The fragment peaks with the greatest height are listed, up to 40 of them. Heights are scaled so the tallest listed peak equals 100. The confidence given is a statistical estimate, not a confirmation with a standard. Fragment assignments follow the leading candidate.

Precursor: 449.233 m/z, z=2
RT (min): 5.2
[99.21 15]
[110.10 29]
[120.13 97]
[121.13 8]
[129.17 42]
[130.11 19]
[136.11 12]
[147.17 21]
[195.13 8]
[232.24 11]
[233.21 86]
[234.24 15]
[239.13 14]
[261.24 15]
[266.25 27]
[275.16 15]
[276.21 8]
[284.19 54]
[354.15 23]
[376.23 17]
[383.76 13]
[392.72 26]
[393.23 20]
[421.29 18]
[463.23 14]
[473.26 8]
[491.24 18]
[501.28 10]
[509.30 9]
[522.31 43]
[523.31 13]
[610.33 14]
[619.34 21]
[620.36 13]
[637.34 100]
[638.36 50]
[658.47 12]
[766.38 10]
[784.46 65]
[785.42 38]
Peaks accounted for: 110.10: imm. H | 120.13: imm. F | 129.17: y1-H2O+ | 147.17: y1+ | 233.21: a2+ | 261.24: b2+ | 266.25: y2-H2O+ | 284.19: y2+ | 376.23: b3+ | 392.72: y6++ | 421.29: y3+ | 522.31: y4+ | 523.31: y4+ isotope | 619.34: y5-H2O+ | 637.34: y5+ | 638.36: y5+ isotope | 766.38: y6-H2O+ | 784.46: y6+ | 785.42: y6+ isotope
Match: LFDTHHK [99%]
PTMs: none
Elemental formula: C41H60N12O11
Cleavages seen: 6 of 6
Protein match: succinate dehydrogenase (Nmar_0261, A9A329)
Observed mass: 896.451 Da
Residues whose order the peaks leave open: none

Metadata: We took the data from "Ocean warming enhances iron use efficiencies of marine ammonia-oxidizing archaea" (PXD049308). organism=Nitrosopumilus maritimus SCM1. Experimental condition: strain: SCM1; material: whole cells; medium: trace metal clean medium with 1 mM ammonia. Proteins were digested with trypsin. The spectra were recorded on Orbitrap Fusion. The fragment scans are low resolution (about ±0.5 m/z).